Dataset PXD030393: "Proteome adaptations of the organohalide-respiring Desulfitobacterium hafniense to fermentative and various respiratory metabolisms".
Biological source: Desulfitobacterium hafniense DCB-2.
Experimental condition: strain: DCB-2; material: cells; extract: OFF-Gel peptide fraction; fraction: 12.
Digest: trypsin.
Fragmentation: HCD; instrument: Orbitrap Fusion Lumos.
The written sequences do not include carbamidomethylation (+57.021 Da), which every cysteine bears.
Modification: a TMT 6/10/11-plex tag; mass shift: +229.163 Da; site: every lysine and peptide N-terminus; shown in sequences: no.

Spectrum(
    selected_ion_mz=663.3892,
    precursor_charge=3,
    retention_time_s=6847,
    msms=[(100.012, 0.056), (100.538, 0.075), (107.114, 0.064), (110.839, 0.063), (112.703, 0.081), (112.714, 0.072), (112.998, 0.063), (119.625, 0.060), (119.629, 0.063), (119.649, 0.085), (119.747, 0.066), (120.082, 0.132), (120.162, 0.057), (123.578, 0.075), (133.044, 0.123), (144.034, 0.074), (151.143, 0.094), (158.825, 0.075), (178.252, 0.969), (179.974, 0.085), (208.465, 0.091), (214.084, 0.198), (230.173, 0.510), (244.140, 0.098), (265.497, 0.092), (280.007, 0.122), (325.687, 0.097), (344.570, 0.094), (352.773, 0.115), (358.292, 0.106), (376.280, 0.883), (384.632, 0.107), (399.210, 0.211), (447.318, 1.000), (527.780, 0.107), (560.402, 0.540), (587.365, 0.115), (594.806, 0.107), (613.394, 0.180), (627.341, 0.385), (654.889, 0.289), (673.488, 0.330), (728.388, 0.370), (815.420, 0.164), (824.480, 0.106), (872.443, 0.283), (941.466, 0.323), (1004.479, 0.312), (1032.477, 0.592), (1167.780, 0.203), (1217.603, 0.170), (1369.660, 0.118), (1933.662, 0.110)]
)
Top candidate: SYFTSGCIAVILAK, 0.99
Modified residues: only the fixed ones
Chemical formula: C86[13C]8H152N18[15N]2O24S
Calculated monoisotopic mass: 1987.1218 Da
Precursor mass error: +12.0 ppm
Bond coverage: 9 of 13
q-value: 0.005
From protein: 3-chloro-4-hydroxyphenylacetate reductive dehalogenase (cprA, P81594)
Residues: 243-256
Species: Desulfitobacterium hafniense
Precursor neutral mass: 1987.146 Da
Residues the ladder does not order: S1-F3, I8-V10
What each peak is: y1 at 376.280, y2 at 447.318, y3 at 560.402, y4 at 673.488, b3 at 627.341, b4 at 728.388, b5 at 815.420, b6 at 872.443, b7 at 1032.477, a7 at 1004.479, imm. F at 120.082, imm. C(cam) at 133.044, tag ion at 230.173